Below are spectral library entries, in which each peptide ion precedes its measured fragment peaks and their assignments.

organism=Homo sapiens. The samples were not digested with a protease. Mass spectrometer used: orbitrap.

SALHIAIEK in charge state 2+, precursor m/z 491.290
peak 70.066 229
peak 72.082 101
peak 84.045 34 (E-H2O immonium)
peak 84.082 88 (K-NH3 immonium)
peak 86.097 199 (L/I immonium)
peak 87.045 12
peak 89.060 10
peak 101.072 34
peak 102.056 40 (E immonium)
peak 104.053 37
peak 110.072 80 (H immonium)
peak 115.087 13
peak 120.081 329
peak 129.103 143 (y(1)-H2O)
peak 130.087 73 (y(1)-NH3)
peak 136.076 40
peak 141.066 10 (b(2)-H2O)
peak 143.082 11
peak 147.077 11
peak 147.113 116 (y(1))
peak 159.077 82 (b(2))
peak 166.087 30
peak 169.134 25
peak 197.129 32
peak 201.124 59
peak 205.071 14
peak 223.155 11
peak 229.119 71
peak 240.135 25
peak 244.166 28 (a(3))
peak 251.151 50
peak 258.145 58 (y(2)-H2O)
peak 261.156 94
peak 263.139 999
peak 276.156 26 (y(2))
peak 283.165 12
peak 288.135 35
peak 322.189 12 (internal-ALH)
peak 381.225 34 (a(4))
peak 389.240 12 (y(3))
peak 401.222 14
peak 404.193 12
peak 409.221 83 (b(4))
peak 432.188 30
peak 435.272 31 (internal-ALHI)
peak 460.277 112 (y(4))
peak 464.180 11
peak 482.248 12
peak 494.309 31 (a(5))
peak 503.263 11
peak 522.304 46 (b(5))
peak 531.256 13
peak 564.316 17
peak 573.362 110 (y(5))
peak 580.310 63
peak 593.343 111 (b(6))
peak 623.316 16
peak 677.362 388
peak 679.378 15
peak 706.425 29 (b(7))
peak 710.421 310 (y(6))
peak 801.439 20
peak 823.498 165 (y(7))
peak 824.431 18
peak 981.492 70
peak 981.573 269 (precursor)
Confidence: high, 99%

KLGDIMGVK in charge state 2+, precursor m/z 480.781
peak 70.066 264
peak 72.082 181 (V immonium)
peak 78.688 17
peak 84.045 79
peak 84.082 999 (K-NH3 immonium)
peak 86.097 699 (L/I immonium)
peak 97.451 18
peak 101.072 19
peak 101.108 72 (a(1))
peak 102.056 112
peak 102.092 16
peak 104.054 35 (M immonium)
peak 110.072 77
peak 116.071 41
peak 120.081 50
peak 129.103 966 (y(1)-H2O)
peak 130.087 83 (y(1)-NH3)
peak 132.102 229
peak 136.076 199
peak 147.113 198 (y(1))
peak 157.134 301
peak 159.113 16
peak 169.134 39
peak 173.129 36
peak 175.087 50
peak 183.150 41
peak 185.093 53
peak 185.129 88
peak 187.109 51
peak 197.129 40
peak 197.165 109
peak 199.181 38
peak 208.844 72
peak 211.145 23
peak 217.138 83
peak 224.177 34 (b(2)-H2O)
peak 225.161 22 (b(2)-NH3)
peak 227.176 16
peak 229.155 22 (y(2)-NH3)
peak 242.187 40 (b(2))
peak 243.135 55
peak 244.214 18
peak 246.182 20 (y(2))
peak 266.150 15
peak 286.140 42 (internal-LGD)
peak 303.204 111 (y(3))
peak 306.161 47
peak 317.113 14
peak 326.183 63
peak 328.199 48
peak 334.156 18
peak 338.660 48
peak 360.203 41
peak 360.892 14
peak 375.232 21
peak 381.225 24
peak 389.247 74
peak 408.729 15
peak 414.237 19 (b(4))
peak 417.182 23 (internal-GDIM)
peak 418.263 21
peak 424.260 18
peak 425.239 401
peak 432.259 84
peak 434.245 54 (y(4))
peak 459.283 16
peak 467.796 70
peak 474.203 26
peak 490.214 59
peak 499.320 22
peak 526.264 58
peak 545.277 25
peak 547.328 101 (y(5))
peak 560.248 19
peak 563.287 64
peak 573.272 19
peak 574.282 53
peak 582.344 18
peak 587.284 14
peak 613.296 107
peak 632.363 48
peak 662.359 29 (y(6))
peak 715.381 84 (b(7))
peak 717.392 101
peak 719.378 664 (y(7))
peak 735.413 18
peak 749.457 67
peak 750.389 18
peak 776.358 112
peak 814.451 28 (b(8))
peak 832.462 549 (y(8))
peak 847.442 74
peak 943.529 374
peak 960.557 943 (precursor)
peak 1080.668 83
peak 1108.663 299
peak 1151.702 500
peak 1179.699 283
peak 1280.746 415
peak 1308.739 386
Confidence: high, 99%

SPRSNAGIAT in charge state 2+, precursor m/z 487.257
peak 69.071 11
peak 72.081 11
peak 74.061 30 (T immonium)
peak 84.081 29
peak 86.097 620 (L/I immonium)
peak 102.055 32 (y(1)-H2O)
peak 120.066 293 (y(1))
peak 129.102 46
peak 130.050 44
peak 139.124 54
peak 143.118 30
peak 173.092 381 (y(2)-H2O)
peak 185.129 15 (internal-IA)
peak 191.103 287 (y(2))
peak 209.011 61
peak 242.150 20 (internal-AGI)
peak 286.176 14 (y(3)-H2O)
peak 313.157 12
peak 318.147 12
peak 321.671 15
peak 326.662 57 (b(7)-H2O++)
peak 327.153 64 (b(7)-NH3++)
peak 329.169 14
peak 363.789 12
peak 374.577 20
peak 386.662 17
peak 391.753 16
peak 392.208 17 (b(8)++)
peak 393.691 13
peak 406.211 10
peak 413.731 13
peak 438.716 20
peak 451.192 13
peak 456.275 159
peak 458.159 11
peak 469.245 155
peak 470.261 40
peak 478.714 12
peak 479.266 22
peak 502.246 16
peak 542.268 15 (b(5))
peak 550.197 11
peak 583.294 15 (internal-PRSNAG)
peak 585.309 19 (a(6))
peak 613.306 64 (b(6))
peak 642.336 17 (a(7))
peak 653.302 16 (b(7)-NH3)
peak 670.328 999 (b(7))
peak 741.365 71
peak 755.418 692 (a(8))
peak 783.412 731 (b(8))
peak 826.454 49 (a(9))
peak 843.354 74
peak 854.447 97 (b(9))
peak 875.420 129
peak 886.394 79
peak 921.667 15
peak 955.496 193
Confidence: high, 99%